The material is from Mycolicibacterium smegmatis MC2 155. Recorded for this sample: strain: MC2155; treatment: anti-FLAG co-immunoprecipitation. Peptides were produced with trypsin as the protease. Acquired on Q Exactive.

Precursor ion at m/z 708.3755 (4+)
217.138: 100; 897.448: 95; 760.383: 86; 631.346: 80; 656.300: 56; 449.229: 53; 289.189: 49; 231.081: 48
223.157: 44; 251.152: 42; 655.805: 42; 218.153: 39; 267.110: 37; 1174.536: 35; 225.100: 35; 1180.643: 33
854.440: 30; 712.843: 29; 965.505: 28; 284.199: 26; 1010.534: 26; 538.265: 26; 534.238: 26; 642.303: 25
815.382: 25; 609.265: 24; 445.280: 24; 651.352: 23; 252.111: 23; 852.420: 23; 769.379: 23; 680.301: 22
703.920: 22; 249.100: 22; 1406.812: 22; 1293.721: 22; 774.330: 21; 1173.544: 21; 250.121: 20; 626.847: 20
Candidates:
1. MLN[+0.9840]HNYIGTEHILLGLIHEGEGVAAK | 50%
2. MLNHN[+0.9840]YIGTEHILLGLIHEGEGVAAK | 40%
From protein: ATP-dependent Clp protease ATP-binding subunit ClpC1 (clpC1, A0R574); Residues: 22-47; Taxon: Mycolicibacterium smegmatis
Fragment matches (first sequence): 217.14 is a2, 218.15 is y2, 223.16 is int(HI-CO), 249.10 is int(EH-H2O), 251.15 is int(HI), 252.11 is int(HN), 267.11 is int(EH), 284.20 is int(LLG), 289.19 is y3, 445.28 is y5, 449.23 is y9++, 631.35 is y7, 656.30 is b11++, 712.84 is b12++, 760.38 is y8, 769.38 is b13++, 774.33 is b6, 854.44 is b15++, 897.45 is y9, 1010.53 is y10, 1174.54 is b10, 1180.64 is y12, 1293.72 is y13, 1406.81 is y14